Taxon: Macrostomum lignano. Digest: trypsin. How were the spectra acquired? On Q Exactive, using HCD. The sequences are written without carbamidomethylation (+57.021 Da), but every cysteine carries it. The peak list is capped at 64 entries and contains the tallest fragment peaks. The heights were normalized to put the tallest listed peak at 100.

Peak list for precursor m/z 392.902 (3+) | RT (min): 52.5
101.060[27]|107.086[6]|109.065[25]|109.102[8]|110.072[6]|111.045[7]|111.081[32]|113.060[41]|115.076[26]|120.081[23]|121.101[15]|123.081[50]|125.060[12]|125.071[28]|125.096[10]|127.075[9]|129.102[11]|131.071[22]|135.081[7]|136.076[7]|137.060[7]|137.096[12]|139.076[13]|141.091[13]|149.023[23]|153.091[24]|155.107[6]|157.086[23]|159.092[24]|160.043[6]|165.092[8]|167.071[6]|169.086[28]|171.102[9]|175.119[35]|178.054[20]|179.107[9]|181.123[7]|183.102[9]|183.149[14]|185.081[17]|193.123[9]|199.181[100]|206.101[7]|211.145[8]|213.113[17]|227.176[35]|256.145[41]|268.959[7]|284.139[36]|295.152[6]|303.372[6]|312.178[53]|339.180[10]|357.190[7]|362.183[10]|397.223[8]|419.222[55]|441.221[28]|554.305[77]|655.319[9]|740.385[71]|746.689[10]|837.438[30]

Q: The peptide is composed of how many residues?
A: It has 9 residues.

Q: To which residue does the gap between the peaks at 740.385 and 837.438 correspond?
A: A difference of 97.053 is observed; it matches proline (P), residue mass 97.053.

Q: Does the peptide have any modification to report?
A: No modifications to list.

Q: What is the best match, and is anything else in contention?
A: LLLPWLEHR 0.99

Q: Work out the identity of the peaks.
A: 199.18 = a2+, 554.31 = y4+, 740.39 = y5+, 419.22 = y6++, 312.18 = y2+, 256.15 = internal PW-CO, 284.14 = internal PW, 175.12 = y1+, 227.18 = b2+, 837.44 = y6+, 441.22 = y3+, 159.09 = imm. W, 183.15 = internal LP-CO, 362.18 = y5-NH3++, 397.22 = internal LPW, 211.15 = internal LP, 110.07 = imm. H, 295.15 = y2-NH3+

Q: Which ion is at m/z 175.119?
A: The peak at m/z 175.119 is assigned to y1+, which represents the last residue (R), charge 1+.